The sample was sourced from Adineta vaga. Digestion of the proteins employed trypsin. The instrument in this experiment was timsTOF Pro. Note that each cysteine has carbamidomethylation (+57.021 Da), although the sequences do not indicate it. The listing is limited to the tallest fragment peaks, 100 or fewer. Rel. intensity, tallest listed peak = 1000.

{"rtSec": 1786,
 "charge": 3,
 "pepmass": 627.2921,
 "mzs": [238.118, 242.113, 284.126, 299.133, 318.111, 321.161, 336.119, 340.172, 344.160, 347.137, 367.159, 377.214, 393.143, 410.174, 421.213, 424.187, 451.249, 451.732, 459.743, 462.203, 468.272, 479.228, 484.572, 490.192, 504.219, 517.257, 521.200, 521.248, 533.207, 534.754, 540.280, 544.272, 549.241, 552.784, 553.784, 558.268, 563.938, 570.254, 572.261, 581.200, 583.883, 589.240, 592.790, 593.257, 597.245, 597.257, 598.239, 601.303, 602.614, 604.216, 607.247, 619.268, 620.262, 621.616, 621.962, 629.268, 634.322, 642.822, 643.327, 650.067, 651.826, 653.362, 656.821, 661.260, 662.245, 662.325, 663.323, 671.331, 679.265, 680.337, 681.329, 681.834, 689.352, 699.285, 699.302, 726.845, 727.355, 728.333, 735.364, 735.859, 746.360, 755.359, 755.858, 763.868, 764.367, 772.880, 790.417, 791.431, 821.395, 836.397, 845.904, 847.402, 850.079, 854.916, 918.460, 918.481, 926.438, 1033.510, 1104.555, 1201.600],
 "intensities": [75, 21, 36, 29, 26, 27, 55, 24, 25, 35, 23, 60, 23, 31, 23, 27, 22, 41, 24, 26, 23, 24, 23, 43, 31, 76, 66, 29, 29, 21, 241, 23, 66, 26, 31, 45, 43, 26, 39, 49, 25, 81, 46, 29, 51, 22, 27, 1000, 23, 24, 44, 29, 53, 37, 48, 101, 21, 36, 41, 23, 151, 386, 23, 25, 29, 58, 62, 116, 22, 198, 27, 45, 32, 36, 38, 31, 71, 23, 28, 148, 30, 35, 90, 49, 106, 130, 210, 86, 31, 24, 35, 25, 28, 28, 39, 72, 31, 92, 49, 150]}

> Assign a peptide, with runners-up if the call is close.
GDYGQGTPADQHLYTTR
Estimated probability: 0.99
Could also be: -

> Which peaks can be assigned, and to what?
[(377.214, "y3"), (540.280, "y4"), (653.362, "y5"), (790.417, "y6"), (918.481, "y7"), (459.743, "y7^2"), (1033.510, "y8"), (517.257, "y8^2"), (1104.555, "y9"), (552.784, "y9^2"), (1201.600, "y10"), (601.303, "y10^2"), (651.826, "y11^2"), (680.337, "y12^2"), (772.880, "y14^2"), (336.119, "b3"), (393.143, "b4"), (521.200, "b5"), (679.265, "b7"), (592.790, "y10-NH3^2"), (642.822, "y11-H2O^2"), (671.331, "y12-H2O^2"), (735.364, "y13-H2O^2"), (735.859, "y13-NH3^2"), (763.868, "y14-H2O^2"), (764.367, "y14-NH3^2"), (845.904, "y15-NH3^2"), (318.111, "b3-H2O"), (661.260, "b7-H2O"), (662.245, "b7-NH3"), (621.616, "parent-NH3^3"), (284.126, "int PAD"), (344.160, "int GQGT"), (549.241, "int PADQH"), (662.325, "int PADQHL"), (643.327, "y11-H2O^2 iso1")]

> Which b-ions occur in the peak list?
b3, b4, b5 and b7.

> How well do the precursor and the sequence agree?
The calculated value is m/z 627.2905, and the resulting error is +2.6 ppm.

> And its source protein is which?
MICOS complex subunit (OXD698_LOCUS22688, A0A819FZF1, Adineta steineri), residues 653 to 669 (other genes whose proteins hold it: 3).